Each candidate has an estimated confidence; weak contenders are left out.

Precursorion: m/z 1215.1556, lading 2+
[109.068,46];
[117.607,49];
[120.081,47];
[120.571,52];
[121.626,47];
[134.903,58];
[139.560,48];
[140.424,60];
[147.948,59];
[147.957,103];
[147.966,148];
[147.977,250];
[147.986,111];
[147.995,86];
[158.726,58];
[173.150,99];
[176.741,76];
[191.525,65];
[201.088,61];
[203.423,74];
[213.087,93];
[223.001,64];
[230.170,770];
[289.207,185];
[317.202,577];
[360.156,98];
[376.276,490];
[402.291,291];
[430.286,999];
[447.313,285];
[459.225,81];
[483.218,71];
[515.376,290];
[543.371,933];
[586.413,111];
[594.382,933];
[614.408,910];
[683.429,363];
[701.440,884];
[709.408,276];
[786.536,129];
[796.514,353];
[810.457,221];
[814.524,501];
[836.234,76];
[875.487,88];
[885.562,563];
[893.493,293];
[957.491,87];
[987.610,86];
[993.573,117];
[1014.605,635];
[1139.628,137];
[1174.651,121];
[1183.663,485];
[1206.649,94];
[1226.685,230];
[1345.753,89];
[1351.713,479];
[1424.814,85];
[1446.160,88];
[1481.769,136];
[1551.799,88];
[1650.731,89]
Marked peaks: y1+ = 376.276; y2+ = 447.313; y3+ = 594.382; y4+ = 709.408; y5+ = 810.457; y6+ = 957.491; b1+ = 317.202; b2+ = 430.286; b3+ = 543.371; b4+ = 614.408; b5+ = 701.440; b6+ = 814.524; b7+ = 885.562; b8+ = 1014.605; b10+ = 1226.685; y6-CH4SO+ = 893.493; y8-CH4SO+ = 1139.628; y10-CH4SO+ = 1351.713; y12-CH4SO+ = 1551.799; b5-H2O+ = 683.429; b6-H2O+ = 796.514; a1+ = 289.207; a2+ = 402.291; a3+ = 515.376; a4+ = 586.413; parent-NH3++ = 1206.649; int AE = 201.088; int PD = 213.087; int PDF = 360.156; int PDFV = 459.225; F immonium = 120.081; cleaved tag = 230.170
Ranking:
1) [TMT6plex]-SLLASLAEPDFVM[Oxidation]TDFAK[TMT6plex] (very high)
Calculated mass: 2428.2965 Da
Error: +0.0 ppm
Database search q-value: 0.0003
Measured neutral mass: 2428.297 Da

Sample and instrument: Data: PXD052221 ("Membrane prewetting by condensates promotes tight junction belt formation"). Taxon: Canis lupus familiaris. Sample conditions: strain: MDCK-II. Enzyme used for proteolysis: trypsin. Spectrometer: Orbitrap Fusion Lumos.